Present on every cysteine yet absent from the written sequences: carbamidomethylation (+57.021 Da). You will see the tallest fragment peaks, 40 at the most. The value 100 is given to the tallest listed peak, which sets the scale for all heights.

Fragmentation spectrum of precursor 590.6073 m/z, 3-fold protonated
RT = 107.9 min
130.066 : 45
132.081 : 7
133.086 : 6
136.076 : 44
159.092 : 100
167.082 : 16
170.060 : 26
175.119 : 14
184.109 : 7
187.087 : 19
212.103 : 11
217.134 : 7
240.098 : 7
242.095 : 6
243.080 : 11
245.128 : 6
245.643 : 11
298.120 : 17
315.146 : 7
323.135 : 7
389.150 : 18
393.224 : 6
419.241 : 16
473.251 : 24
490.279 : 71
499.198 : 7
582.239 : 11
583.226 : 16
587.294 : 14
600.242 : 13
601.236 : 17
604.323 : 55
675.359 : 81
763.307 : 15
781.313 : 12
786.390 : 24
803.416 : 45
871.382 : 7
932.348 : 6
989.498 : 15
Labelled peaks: {"393.224": "y3", "490.279": "y4", "245.643": "y4++", "604.323": "y5", "675.359": "y6", "803.416": "y7", "989.498": "y8", "389.150": "b3", "781.313": "b6", "473.251": "y4-NH3", "587.294": "y5-NH3", "786.390": "y7-NH3", "242.095": "b2-H2O", "243.080": "b2-NH3", "499.198": "b4-H2O", "600.242": "b5-H2O", "601.236": "b5-NH3", "763.307": "b6-H2O", "184.109": "internal NP-CO", "212.103": "internal NP", "217.134": "internal PF-CO", "245.128": "internal PF", "315.146": "internal WQ", "136.076": "imm(Y)", "159.092": "imm(W)"}
Interpretation: QMEQTYWQANPFRA
Confidence: 0.99
PTMs: none
Elemental formula: C79H112N22O23S
Calculated mass: 1768.7991 Da
Share of listed intensity explained: 74%
Source protein: Cartilage oligomeric matrix protein (COMP, P49747)
Taxon: Homo sapiens
Neutral mass: 1768.800 Da
Peptide ends: one end was not made by the enzyme

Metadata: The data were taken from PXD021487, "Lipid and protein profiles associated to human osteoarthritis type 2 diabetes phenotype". Organism(s): Homo sapiens. Sample details: material: cartilage; clinical group: osteoarthritis. Digestion was done with trypsin. The measurements used Q Exactive as the mass spectrometer and HCD for fragmentation.